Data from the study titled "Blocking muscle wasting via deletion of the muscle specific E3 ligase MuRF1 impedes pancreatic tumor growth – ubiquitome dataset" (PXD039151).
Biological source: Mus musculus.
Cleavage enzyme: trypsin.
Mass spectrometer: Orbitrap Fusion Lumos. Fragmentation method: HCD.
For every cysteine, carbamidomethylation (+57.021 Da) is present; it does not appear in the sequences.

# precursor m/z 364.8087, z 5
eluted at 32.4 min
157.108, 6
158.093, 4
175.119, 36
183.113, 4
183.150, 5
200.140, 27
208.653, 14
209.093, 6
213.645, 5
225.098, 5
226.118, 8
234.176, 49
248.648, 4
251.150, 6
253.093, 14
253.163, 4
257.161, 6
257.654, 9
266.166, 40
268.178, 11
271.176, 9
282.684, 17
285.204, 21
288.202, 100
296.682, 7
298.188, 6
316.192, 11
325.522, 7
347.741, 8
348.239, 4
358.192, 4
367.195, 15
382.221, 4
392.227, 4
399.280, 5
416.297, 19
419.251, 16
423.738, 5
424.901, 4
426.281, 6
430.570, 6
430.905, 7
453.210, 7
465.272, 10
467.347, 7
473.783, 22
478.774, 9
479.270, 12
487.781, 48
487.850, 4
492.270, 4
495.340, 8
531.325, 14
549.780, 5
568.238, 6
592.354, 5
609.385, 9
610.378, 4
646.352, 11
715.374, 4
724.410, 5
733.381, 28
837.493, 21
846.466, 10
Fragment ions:
* 175.119 = y1 +R
* 288.202 = y2 +L
* 416.297 = y3 +K
* 208.653 = y3^2
* 531.325 = y4 +D
* 266.166 = y4^2
* 646.352 = y5 +D
* 733.381 = y6 +S
* 367.195 = y6^2
* 846.466 = y7 +L
* 423.738 = y7^2
* 492.270 = y8^2 +H
* 549.780 = y9^2 +D
* 285.204 = b2 +RK
* 495.340 = b4 +PL
* 609.385 = b5 +N
* 837.493 = b7 +ID
* 419.251 = b7^2
* 487.781 = b8^2 +H
* 325.522 = b8^3
* 392.227 = b10^3 +LS
* 430.570 = b11^3 +D
* 157.108 = y1-H2O
* 158.093 = y1-NH3
* 271.176 = y2-NH3
* 200.140 = y3-NH3^2
* 257.161 = y4-H2O^2
* 257.654 = y4-NH3^2
* 715.374 = y6-H2O
* 358.192 = y6-H2O^2
* 268.178 = b2-NH3
* 592.354 = b5-NH3
* 296.682 = b5-NH3^2
* 478.774 = b8-H2O^2
* 479.270 = b8-NH3^2
* 467.347 = a4
* 225.098 = DH-CO internal
* 251.150 = HL internal
* 253.093 = DH internal
* 453.210 = DHLS internal
* 430.905 = b11^3 iso1
Peptide call: RKPLNIDHLSDDKLR
Chance of being right: 99%
Modified residues: none; Calculated monoisotopic mass: 1819.0064 Da; Explained intensity: 75%; Bond coverage: 12 of 14; Protein's organism: Mus musculus; Residues the ladder does not order: R1-K2, P3-L4